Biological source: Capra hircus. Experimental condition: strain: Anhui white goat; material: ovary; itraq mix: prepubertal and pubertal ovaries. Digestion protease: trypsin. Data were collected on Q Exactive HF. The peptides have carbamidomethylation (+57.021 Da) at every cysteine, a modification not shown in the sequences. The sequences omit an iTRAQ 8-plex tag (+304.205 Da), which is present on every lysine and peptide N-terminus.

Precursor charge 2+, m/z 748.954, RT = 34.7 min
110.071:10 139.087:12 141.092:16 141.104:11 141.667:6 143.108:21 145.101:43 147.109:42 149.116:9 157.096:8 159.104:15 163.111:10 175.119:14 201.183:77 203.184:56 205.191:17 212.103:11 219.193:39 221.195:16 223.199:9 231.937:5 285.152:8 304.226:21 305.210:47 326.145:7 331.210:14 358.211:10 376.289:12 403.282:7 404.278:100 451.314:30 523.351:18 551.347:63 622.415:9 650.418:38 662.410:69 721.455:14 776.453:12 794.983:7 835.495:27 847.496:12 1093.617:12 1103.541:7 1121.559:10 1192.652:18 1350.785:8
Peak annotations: y1 451.314 | y3 662.410 | y4 776.453 | y5 847.496 | y7 1093.617 | b1 404.278 | b2 551.347 | b3 650.418 | b4 721.455 | b5 835.495 | a1 376.289 | a2 523.351 | a3 622.415 | int NP 212.103 | int VAN 285.152 | int NPN 326.145 | tag ion 305.210
Top hit: VFVANPNK
Confidence in the match: 99%
Not ruled out: none in contention
Modified residues: only the fixed ones | Monoisotopic mass: 1495.8972 Da | Share of listed intensity explained: 48% | Bond coverage: 6 of 7 | Measured neutral mass: 1495.893 Da